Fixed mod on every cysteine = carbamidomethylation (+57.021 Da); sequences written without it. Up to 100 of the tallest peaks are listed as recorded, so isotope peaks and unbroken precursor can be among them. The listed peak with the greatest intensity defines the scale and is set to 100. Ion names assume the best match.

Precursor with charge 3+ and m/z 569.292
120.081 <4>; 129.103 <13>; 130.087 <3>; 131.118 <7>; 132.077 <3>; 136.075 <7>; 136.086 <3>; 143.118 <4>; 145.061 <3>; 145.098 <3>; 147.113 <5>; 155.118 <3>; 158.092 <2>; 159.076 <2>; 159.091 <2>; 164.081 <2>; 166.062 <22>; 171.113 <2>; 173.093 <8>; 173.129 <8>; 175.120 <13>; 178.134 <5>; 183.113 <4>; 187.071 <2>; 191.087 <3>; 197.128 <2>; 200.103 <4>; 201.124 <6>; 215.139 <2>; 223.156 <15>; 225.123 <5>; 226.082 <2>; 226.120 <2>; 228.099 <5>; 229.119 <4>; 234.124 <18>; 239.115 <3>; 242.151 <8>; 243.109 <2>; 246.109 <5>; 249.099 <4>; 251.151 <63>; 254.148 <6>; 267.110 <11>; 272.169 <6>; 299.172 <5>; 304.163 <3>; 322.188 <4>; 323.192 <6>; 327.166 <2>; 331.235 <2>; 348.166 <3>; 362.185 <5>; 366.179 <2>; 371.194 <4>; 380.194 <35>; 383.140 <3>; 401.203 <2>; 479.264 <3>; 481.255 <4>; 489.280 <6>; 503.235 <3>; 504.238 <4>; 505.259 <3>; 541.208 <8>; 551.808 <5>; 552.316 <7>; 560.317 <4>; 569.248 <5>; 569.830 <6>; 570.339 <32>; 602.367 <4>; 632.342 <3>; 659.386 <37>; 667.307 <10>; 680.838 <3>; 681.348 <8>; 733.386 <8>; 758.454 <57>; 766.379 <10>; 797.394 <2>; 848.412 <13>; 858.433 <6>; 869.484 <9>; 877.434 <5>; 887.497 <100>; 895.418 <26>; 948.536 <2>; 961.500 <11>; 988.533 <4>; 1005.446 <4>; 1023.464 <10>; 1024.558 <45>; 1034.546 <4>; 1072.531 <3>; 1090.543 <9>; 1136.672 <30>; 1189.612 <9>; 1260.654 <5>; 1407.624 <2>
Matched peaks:
- y1, 147.113
- y5, 632.342
- y6, 733.386
- y7, 848.412
- y8, 961.500
- y8^2, 481.255
- y9, 1090.543
- y10, 1189.612
- y11, 1260.654
- y12^2, 681.348
- b2, 145.061
- b3, 246.109
- y1-18, 129.103
- y1-17, 130.087
- y9-18, 1072.531
- b3-18, 228.099
- b4-18, 327.166
First choice: SGTVTAVELDTNDQKK
ID confidence: fairly confident
Competing matches: none
Intensity explained: 12%; Backbone bonds with an ion: 11 of 15; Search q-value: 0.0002; Protein's organism: Streptomyces rimosus; Precursor neutral mass: 1704.854 Da

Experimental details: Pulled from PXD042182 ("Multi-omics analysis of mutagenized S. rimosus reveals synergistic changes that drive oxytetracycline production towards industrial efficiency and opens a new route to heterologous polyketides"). The sample originates from Streptomyces rimosus subsp. rimosus. Sample conditions: material: cells. Proteolytic enzyme: trypsin. Acquisition instrument: Q Exactive HF. Fragment peaks have been charge-reduced to 1+ wherever their charge could be determined.